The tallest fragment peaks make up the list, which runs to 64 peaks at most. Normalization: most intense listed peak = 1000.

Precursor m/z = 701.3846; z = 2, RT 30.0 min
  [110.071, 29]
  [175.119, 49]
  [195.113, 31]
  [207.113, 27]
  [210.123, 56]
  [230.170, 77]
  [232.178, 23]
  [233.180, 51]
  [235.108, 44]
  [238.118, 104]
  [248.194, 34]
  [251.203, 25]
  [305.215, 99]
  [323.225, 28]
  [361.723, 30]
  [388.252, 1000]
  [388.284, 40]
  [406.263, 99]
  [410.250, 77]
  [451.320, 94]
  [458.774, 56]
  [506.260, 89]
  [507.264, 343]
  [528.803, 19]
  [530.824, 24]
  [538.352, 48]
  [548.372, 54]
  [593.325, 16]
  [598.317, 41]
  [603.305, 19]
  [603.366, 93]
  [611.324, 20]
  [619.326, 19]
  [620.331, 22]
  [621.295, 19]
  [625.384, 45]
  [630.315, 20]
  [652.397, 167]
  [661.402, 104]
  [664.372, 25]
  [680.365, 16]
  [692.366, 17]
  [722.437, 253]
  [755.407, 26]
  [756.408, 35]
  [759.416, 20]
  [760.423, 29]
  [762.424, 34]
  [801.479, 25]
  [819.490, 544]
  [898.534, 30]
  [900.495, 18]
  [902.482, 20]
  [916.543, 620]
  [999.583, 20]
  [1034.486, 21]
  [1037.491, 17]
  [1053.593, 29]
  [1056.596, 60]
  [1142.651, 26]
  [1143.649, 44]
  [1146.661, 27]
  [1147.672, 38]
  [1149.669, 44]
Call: (tmtpro)-T(ph)PPSSPK(tmtpro)
Posterior probability: 95%
Modifications: a TMTpro tag on the N-terminus, phosphorylation on T1 and a TMTpro tag on K7; Elemental formula: C47[13C]14H103N10[15N]4O20P; Calculated mass: 1400.7562 Da; Precursor error: -1.1 ppm; Share of listed intensity explained: 39%; Neutral mass: 1400.755 Da
Matched peaks: 305.215 is whole tag, 361.723 is y4++, 410.250 is y5++, 451.320 is y1+, 458.774 is y6++, 548.372 is y2+, 652.397 is precursor-H3PO4++, 722.437 is y4+, 801.479 is y5-H2O+, 819.490 is y5+, 898.534 is y6-H2O+, 916.543 is y6+

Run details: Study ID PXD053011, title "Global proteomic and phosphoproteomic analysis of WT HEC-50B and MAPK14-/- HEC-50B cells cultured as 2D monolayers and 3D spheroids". The sample derives from Homo sapiens. The study asks how 3D spheroid culture, which mimics malignant peritoneal effusion, changes the proteome and phosphoproteome of high grade endometrial carcinoma cells, and whether the kinase MAPK14 (p38a) is needed for these changes. Wild type and MAPK14 knockout HEC-50B cells were grown as 2D monolayers or 3D spheroids for 12 days in biological triplicate, then TMTpro 16plex labelled and pooled. These runs are the phosphopeptide-enriched fractions of the pooled plex. Recorded for this sample: strain: HEC-50B; material: cells; time: 12 days culture; extract: phosphopeptides (Fe-NTA enrichment); mixed conditions: wild type and MAPK14 knockout, 2D monolayer and 3D spheroid; fraction: 3. Cleavage enzyme: trypsin. Measured on Orbitrap Exploris 480 (HCD).